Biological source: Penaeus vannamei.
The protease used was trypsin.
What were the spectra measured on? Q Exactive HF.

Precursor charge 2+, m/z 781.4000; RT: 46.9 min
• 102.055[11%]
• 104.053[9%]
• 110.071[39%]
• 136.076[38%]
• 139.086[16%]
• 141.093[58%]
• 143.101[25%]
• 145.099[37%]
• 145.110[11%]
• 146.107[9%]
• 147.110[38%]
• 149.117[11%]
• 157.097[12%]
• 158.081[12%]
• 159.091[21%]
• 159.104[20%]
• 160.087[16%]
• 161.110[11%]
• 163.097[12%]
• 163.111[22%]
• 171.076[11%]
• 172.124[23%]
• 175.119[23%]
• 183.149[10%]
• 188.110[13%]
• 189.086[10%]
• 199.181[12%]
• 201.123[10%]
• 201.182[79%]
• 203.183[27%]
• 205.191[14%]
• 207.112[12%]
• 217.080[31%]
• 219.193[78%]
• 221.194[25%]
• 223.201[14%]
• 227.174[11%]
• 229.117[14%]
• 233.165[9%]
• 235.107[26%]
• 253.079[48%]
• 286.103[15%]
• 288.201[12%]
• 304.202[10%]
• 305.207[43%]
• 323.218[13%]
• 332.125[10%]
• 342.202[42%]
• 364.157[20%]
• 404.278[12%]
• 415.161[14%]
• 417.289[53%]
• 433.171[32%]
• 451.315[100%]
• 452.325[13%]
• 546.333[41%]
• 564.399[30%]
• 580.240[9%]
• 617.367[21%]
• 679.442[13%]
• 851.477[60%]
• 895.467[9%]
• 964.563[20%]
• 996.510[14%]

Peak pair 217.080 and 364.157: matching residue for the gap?
It works out to 147.077, which fits phenylalanine (F) (residue mass 147.068).

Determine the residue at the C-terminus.
Lysine, written K.

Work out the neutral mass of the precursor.
Mass (neutral) 1560.785 Da, computed as (m/z − 1.00728) × 2.

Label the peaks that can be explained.
ion	m/z
y1	451.315
y2	564.399
y3	679.442
y5	851.477
y6	964.563
b2	217.080
b3	364.157
b4-18	433.171
b5-18	580.240
a2	189.086

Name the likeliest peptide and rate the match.
TDFSFIGDDIK[iTRAQ8plex]
Est. probability: 0.99

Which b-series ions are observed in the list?
b2 and b3.

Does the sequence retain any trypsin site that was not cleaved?
It has none.

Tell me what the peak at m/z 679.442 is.
The signal at m/z 679.442 is annotated y3: the last 3 residues (DIK), charge 1+.